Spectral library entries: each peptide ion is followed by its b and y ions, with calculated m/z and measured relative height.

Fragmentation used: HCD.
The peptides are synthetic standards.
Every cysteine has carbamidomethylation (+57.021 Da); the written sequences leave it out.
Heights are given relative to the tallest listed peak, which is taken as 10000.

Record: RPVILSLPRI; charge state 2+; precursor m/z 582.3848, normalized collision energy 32
-----
132.102 = 693 "y1"
385.256 = 767 "y3"
466.314 = 699 "b4"
504.334 = 1025 "y9^2"
516.837 = 7188 "b9^2"
579.398 = 754 "b5"
585.372 = 1455 "y5"
666.430 = 1669 "b6"
698.456 = 1671 "y6"
779.514 = 7183 "b7"
811.540 = 2094 "y7"
910.608 = 1220 "y8"
1007.661 = 10000 "y9"
-----

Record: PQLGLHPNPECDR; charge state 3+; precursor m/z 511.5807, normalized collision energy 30
-----
175.119 = 1420 "y1"
226.119 = 3813 "b2"
323.687 = 972 "b6^2"
338.640 = 1527 "y5^2"
339.203 = 742 "b3"
395.661 = 459 "y6^2"
396.224 = 474 "b4"
429.235 = 1948 "b8^2"
444.187 = 4187 "y7^2"
450.177 = 984 "y3"
509.308 = 1136 "b5"
512.717 = 1887 "y8^2"
569.259 = 125 "y9^2"
579.219 = 472 "y4"
597.770 = 2336 "y10^2"
646.367 = 3064 "b6"
654.312 = 9097 "y11^2"
676.272 = 10000 "y5"
679.812 = 176 "b12^2"
718.341 = 2856 "y12^2"
790.315 = 1825 "y6"
857.463 = 203 "b8"
887.368 = 9053 "y7"
1024.427 = 505 "y8"
-----

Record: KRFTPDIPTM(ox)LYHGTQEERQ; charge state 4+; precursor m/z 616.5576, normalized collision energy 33
-----
147.076 = 3137 "y1"
303.178 = 783 "y2"
315.690 = 160 "b5^2"
373.203 = 6216 "b6^2"
429.745 = 1556 "b7^2"
432.220 = 1289 "y3"
492.728 = 1316 "y8^2"
533.319 = 671 "b4"
535.916 = 3833 "y13^3"
561.263 = 638 "y4"
574.260 = 634 "y9^2"
602.313 = 233 "b10^2"
630.802 = 903 "y10^2"
689.321 = 574 "y5"
704.320 = 1422 "y11^2"
745.399 = 10000 "b6"
754.844 = 2920 "y12^2"
790.369 = 622 "y6"
803.370 = 5444 "y13^2"
847.390 = 3352 "y7"
858.483 = 2686 "b7"
859.912 = 362 "y14^2"
984.449 = 1980 "y8"
1147.513 = 1035 "y9"
-----

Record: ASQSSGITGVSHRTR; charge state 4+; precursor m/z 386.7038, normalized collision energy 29
-----
159.076 = 787 "b2"
175.119 = 729 "y1"
285.167 = 146 "y4^2"
305.170 = 596 "y8^3"
328.683 = 922 "y5^2"
378.217 = 940 "y6^2"
406.728 = 5327 "y7^2"
457.252 = 10000 "y8^2"
513.794 = 538 "y9^2"
518.221 = 452 "b6"
542.305 = 908 "y10^2"
585.821 = 492 "y11^2"
629.337 = 760 "y12^2"
631.305 = 162 "b7"
656.359 = 303 "y5"
-----

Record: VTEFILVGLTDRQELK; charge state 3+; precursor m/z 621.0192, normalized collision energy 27
-----
147.113 = 928 "y1"
201.123 = 3274 "b2"
260.197 = 1038 "y2"
330.166 = 552 "b3"
477.234 = 569 "b4"
530.293 = 1197 "y9^2"
579.828 = 2047 "y10^2"
590.318 = 403 "b5"
636.370 = 3887 "y11^2"
673.399 = 433 "y5"
692.912 = 3420 "y12^2"
766.446 = 5737 "y13^2"
830.967 = 10000 "y14^2"
881.491 = 6636 "y15^2"
889.474 = 537 "y7"
1059.579 = 905 "y9"
1158.648 = 439 "y10"
1271.732 = 292 "y11"
-----

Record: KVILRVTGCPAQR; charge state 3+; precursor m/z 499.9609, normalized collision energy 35
-----
175.119 = 1923 "y1"
228.171 = 287 "b2"
236.137 = 244 "y4^2"
303.178 = 172 "y2"
341.255 = 124 "b3"
374.215 = 199 "y3"
471.267 = 1097 "y4"
522.772 = 384 "y9^2"
579.314 = 1938 "y10^2"
631.298 = 146 "y5"
635.856 = 10000 "y11^2"
685.390 = 9482 "y12^2"
688.320 = 447 "y6"
789.367 = 490 "y7"
888.436 = 493 "y8"
-----

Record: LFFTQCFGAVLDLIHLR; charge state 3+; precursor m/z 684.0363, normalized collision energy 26
-----
175.119 = 727 "y1"
261.160 = 3904 "b2"
288.203 = 605 "y2"
425.262 = 456 "y3"
707.387 = 3071 "y12^2"
766.457 = 1735 "y6"
771.417 = 2291 "y13^2"
821.940 = 5000 "y14^2"
879.541 = 1936 "y7"
895.475 = 10000 "y15^2"
978.609 = 573 "y8"
1106.668 = 875 "y10"
-----

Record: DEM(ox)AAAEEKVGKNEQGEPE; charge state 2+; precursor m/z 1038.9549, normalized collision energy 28
-----
148.060 = 227 "y1"
245.077 = 428 "b2"
245.113 = 9551 "y2"
374.156 = 210 "y3"
392.112 = 2703 "b3"
431.177 = 144 "y4"
463.149 = 2744 "b4"
534.186 = 3076 "b5"
559.236 = 690 "y5"
605.224 = 1669 "b6"
688.278 = 233 "y6"
734.266 = 1284 "b7"
736.847 = 142 "y13^2"
772.365 = 318 "y14^2"
802.321 = 223 "y7"
807.884 = 508 "y15^2"
823.870 = 1024 "b15^2"
843.402 = 582 "y16^2"
852.381 = 323 "b16^2"
863.309 = 652 "b8"
916.902 = 10000 "b17^2"
916.920 = 10000 "y17^2"
930.416 = 442 "y8"
965.428 = 925 "b18^2"
981.441 = 1041 "y18^2"
987.438 = 2346 "y9"
991.404 = 300 "b9"
1086.506 = 958 "y10"
1090.472 = 1857 "b10"
1147.494 = 428 "b11"
1214.601 = 740 "y11"
1275.589 = 418 "b12"
1343.644 = 470 "y12"
1472.686 = 297 "y13"
1543.724 = 214 "y14"
-----

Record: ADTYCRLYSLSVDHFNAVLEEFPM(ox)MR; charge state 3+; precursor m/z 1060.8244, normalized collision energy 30
-----
175.119 = 2429 "y1"
550.248 = 3037 "y4"
697.316 = 2800 "y5"
818.884 = 2246 "y13^2"
826.359 = 1758 "y6"
841.386 = 6909 "b14^2"
880.398 = 749 "b7"
914.920 = 5415 "b15^2"
955.401 = 3979 "y7"
971.941 = 7896 "b16^2"
1007.460 = 10000 "b17^2"
1043.462 = 3672 "b8"
1056.994 = 4785 "b18^2"
1068.485 = 5010 "y8"
1113.536 = 2302 "b19^2"
1167.554 = 2455 "y9"
1238.591 = 1951 "y10"
1242.579 = 1509 "b21^2"
1243.578 = 3872 "b10"
1316.113 = 1624 "b22^2"
1330.610 = 782 "b11"
1352.634 = 3745 "y11"
1429.678 = 1891 "b12"
1499.702 = 1901 "y12"
1544.705 = 6616 "b13"
-----

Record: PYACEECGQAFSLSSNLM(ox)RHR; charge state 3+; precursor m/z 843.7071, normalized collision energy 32
-----
175.119 = 3594 "y1"
261.123 = 10000 "b2"
312.178 = 1024 "y2"
332.160 = 6021 "b3"
492.191 = 1237 "b4"
608.814 = 526 "y10^2"
621.234 = 862 "b5"
682.349 = 924 "y11^2"
717.867 = 938 "y12^2"
750.276 = 668 "b6"
810.407 = 2734 "y14^2"
890.422 = 4429 "y15^2"
954.944 = 4465 "y16^2"
1019.465 = 3955 "y17^2"
1099.480 = 5225 "y18^2"
1134.999 = 9712 "y19^2"
1216.531 = 2668 "y20^2"
-----

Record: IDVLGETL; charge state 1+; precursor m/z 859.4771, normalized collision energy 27
-----
132.102 = 134 "y1"
229.118 = 1262 "b2"
233.150 = 1250 "y2"
328.187 = 10000 "b3"
362.192 = 207 "y3"
419.214 = 244 "y4"
441.271 = 1483 "b4"
498.292 = 938 "b5"
532.298 = 1663 "y5"
627.335 = 1864 "b6"
631.366 = 552 "y6"
728.383 = 1370 "b7"
746.393 = 188 "y7"
-----

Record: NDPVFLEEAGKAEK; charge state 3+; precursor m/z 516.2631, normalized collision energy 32
-----
147.113 = 3206 "y1"
230.077 = 5181 "b2"
276.155 = 567 "y2"
302.177 = 324 "y6^2"
327.130 = 338 "b3"
347.193 = 1550 "y3"
431.219 = 1110 "y8^2"
475.287 = 354 "y4"
487.761 = 3345 "y9^2"
532.309 = 2773 "y5"
561.295 = 10000 "y10^2"
603.346 = 3818 "y6"
610.830 = 4192 "y11^2"
659.356 = 6431 "y12^2"
732.389 = 4282 "y7"
861.431 = 7114 "y8"
974.515 = 4707 "y9"
1121.584 = 6738 "y10"
1220.652 = 588 "y11"
-----

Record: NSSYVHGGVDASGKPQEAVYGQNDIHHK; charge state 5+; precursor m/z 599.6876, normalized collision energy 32
-----
147.113 = 5112 "y1"
202.082 = 5630 "b2"
267.661 = 1556 "y4^2"
284.172 = 6802 "y2"
382.196 = 1766 "y6^2"
421.231 = 4956 "y3"
474.736 = 4131 "y8^2"
534.315 = 3455 "y4"
544.244 = 743 "b11^2"
545.934 = 3882 "y14^3"
556.268 = 8311 "y9^2"
588.632 = 692 "y15^3"
605.802 = 1644 "y10^2"
607.639 = 931 "y16^3"
636.650 = 4568 "y17^3"
641.320 = 1346 "y11^2"
649.342 = 3625 "y5"
660.329 = 3530 "y18^3"
680.318 = 621 "b14^2"
698.672 = 2131 "y19^3"
705.842 = 1902 "y12^2"
763.385 = 7041 "y6"
769.709 = 1829 "y22^3"
769.871 = 997 "y13^2"
792.874 = 3479 "b16^2"
802.348 = 1370 "b8"
815.395 = 4016 "y23^3"
818.397 = 10000 "y14^2"
857.395 = 936 "b17^2"
891.443 = 1423 "y7"
910.956 = 1312 "y16^2"
948.465 = 8892 "y8"
954.472 = 1002 "y17^2"
1111.528 = 6724 "y9"
1210.596 = 820 "y10"
1281.633 = 1010 "y11"
-----

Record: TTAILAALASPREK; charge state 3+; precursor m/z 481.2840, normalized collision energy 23
-----
147.113 = 244 "y1"
203.103 = 2129 "b2"
274.140 = 327 "b3"
344.193 = 143 "y6^2"
387.224 = 174 "b4"
400.735 = 104 "y7^2"
436.253 = 242 "y8^2"
471.772 = 743 "y9^2"
528.314 = 1880 "y10^2"
529.309 = 602 "y4"
583.848 = 638 "b12^2"
584.856 = 1996 "y11^2"
616.341 = 633 "y5"
620.375 = 10000 "y12^2"
670.898 = 1378 "y13^2"
687.378 = 545 "y6"
800.462 = 198 "y7"
871.500 = 132 "y8"
942.537 = 125 "y9"
-----